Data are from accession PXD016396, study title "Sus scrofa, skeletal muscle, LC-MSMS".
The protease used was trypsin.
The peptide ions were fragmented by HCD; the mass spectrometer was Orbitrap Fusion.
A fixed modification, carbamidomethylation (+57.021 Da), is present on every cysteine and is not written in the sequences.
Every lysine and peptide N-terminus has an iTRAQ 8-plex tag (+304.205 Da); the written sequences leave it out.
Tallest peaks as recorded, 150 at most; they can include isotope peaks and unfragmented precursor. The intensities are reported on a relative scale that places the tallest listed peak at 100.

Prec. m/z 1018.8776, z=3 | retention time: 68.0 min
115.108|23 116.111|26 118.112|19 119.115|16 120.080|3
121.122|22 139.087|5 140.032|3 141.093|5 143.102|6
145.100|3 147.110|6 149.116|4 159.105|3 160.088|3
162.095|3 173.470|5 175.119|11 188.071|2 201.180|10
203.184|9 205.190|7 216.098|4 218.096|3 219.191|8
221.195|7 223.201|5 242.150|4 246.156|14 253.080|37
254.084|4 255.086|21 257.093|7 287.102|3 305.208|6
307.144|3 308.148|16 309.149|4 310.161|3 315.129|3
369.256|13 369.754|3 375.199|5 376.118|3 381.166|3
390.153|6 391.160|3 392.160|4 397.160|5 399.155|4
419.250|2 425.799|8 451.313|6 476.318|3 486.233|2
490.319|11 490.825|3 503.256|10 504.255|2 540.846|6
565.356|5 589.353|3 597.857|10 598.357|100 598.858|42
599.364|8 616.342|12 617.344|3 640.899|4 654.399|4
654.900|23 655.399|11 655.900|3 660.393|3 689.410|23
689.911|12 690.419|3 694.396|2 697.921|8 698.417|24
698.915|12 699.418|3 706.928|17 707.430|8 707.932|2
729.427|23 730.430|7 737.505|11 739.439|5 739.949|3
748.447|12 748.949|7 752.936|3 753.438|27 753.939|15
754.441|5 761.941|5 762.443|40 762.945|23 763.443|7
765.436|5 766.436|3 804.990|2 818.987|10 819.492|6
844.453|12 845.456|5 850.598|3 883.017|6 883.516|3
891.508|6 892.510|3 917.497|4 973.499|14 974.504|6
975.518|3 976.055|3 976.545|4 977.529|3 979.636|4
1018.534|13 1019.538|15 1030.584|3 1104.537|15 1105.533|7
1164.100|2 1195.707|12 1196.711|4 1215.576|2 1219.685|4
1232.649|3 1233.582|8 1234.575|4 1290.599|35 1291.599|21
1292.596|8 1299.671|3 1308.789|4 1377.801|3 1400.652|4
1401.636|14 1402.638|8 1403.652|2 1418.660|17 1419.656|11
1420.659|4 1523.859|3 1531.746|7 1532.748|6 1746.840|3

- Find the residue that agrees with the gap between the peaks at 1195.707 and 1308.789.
  A gap of 113.082 fits leucine or isoleucine (L/I), residue mass 113.084.

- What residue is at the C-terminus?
  R, that is, arginine.

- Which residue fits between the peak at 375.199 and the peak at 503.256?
  The residue matching the gap of 128.057 is glutamine (Q), residue mass 128.059.

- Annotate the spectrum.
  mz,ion
175.119,y1 +R
246.156,y2 +A
375.199,y3 +E
503.256,y4 +Q
616.342,y5 +I
729.427,y6 +I
844.453,y7 +D
973.499,y8 +E
1104.537,y9 +M
1233.582,y10 +E
1290.599,y11 +G
1418.660,y12 +Q
1531.746,y13 +I
1746.840,y15 +SQ
737.505,b1 +K
369.256,b1++
850.598,b2 +L
425.799,b2++
979.636,b3 +E
490.319,b3++
540.846,b4++ +T
1195.707,b5 +D
598.357,b5++
1308.789,b6 +I
654.900,b6++
698.417,b7++ +S
1523.859,b8 +Q
762.443,b8++
818.987,b9++ +I
883.017,b10++ +Q
976.055,b12++ +GE
486.233,y4-NH3
1215.576,y10-H2O
1400.652,y12-H2O
1401.636,y12-NH3
589.353,b5-H2O++
1377.801,b7-H2O
689.410,b7-H2O++
753.438,b8-H2O++
216.098,int(SQ)
242.150,int(QI)
315.129,int(QGE)
376.118,int(MED)
115.108,tag reporter
116.111,tag reporter
118.112,tag reporter
119.115,tag reporter
121.122,tag reporter
369.754,b1++ isotope
490.825,b3++ isotope
504.255,y4 isotope
598.858,b5++ isotope
599.364,b5++ 2nd isotope
617.344,y5 isotope
655.399,b6++ isotope
655.900,b6++ 2nd isotope
689.911,b7-H2O++ isotope
698.915,b7++ isotope
699.418,b7++ 2nd isotope
730.430,y6 isotope
753.939,b8-H2O++ isotope
754.441,b8-H2O++ 2nd isotope
762.945,b8++ isotope
763.443,b8++ 2nd isotope
819.492,b9++ isotope
845.456,y7 isotope
883.516,b10++ isotope
974.504,y8 isotope
1105.533,y9 isotope
1196.711,b5 isotope
1234.575,y10 isotope
1291.599,y11 isotope
1292.596,y11 2nd isotope
1402.638,y12-NH3 isotope
1403.652,y12-NH3 2nd isotope
1419.656,y12 isotope
1420.659,y12 2nd isotope
1532.748,y13 isotope

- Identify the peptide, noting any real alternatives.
  KLETDISQIQGEMEDIIQEAR
Estimated confidence: confident

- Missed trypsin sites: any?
  Yes, 1: after K1.

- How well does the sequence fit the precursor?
  The m/z calculates to 1018.8794, so the error is -1.8 ppm.